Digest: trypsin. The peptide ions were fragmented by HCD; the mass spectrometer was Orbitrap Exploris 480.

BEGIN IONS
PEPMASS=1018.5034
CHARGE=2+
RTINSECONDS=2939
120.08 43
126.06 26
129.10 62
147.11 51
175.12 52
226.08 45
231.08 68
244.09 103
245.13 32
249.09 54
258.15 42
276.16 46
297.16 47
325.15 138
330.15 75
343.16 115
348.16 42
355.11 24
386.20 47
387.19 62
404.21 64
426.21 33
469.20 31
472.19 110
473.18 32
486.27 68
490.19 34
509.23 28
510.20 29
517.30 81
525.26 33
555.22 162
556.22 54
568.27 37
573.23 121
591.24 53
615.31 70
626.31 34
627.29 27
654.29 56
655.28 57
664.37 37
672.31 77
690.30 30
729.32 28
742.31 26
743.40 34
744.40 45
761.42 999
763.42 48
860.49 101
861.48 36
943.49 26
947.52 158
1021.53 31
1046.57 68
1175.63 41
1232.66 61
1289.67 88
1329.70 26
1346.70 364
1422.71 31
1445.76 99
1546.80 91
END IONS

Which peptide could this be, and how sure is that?
ENVM[Oxidation]TVGGGEVSVPFLQEK (confidence 99%)

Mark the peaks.
y1 (147.11), y2 (276.16), y3 (404.21), y4 (517.30), y5 (664.37), y6 (761.42), y7 (860.49), y8 (947.52), y9 (1046.57), y10 (1175.63), y11 (1232.66), y12 (1289.67), y13 (1346.70), y14 (1445.76), y15 (1546.80), b2 (244.09), b3 (343.16), b4 (490.19), b5 (591.24), b6 (690.30), y1-H2O (129.10), y2-H2O (258.15), y3-H2O (386.20), y3-NH3 (387.19), y6-H2O (743.40), y6-NH3 (744.40), b2-H2O (226.08), b3-H2O (325.15), b4-H2O (472.19), b4-NH3 (473.18), b5-H2O (573.23), b6-CH4SO (626.31), b6-H2O (672.31), b7-H2O (729.32), internal M[Oxidation]T-H2O (231.08), internal PF (245.13), internal M[Oxidation]T (249.09), internal VM[Oxidation]T-H2O (330.15), internal VM[Oxidation]T (348.16), internal PFLQ (486.27), internal PFLQE (615.31), F immonium (120.08)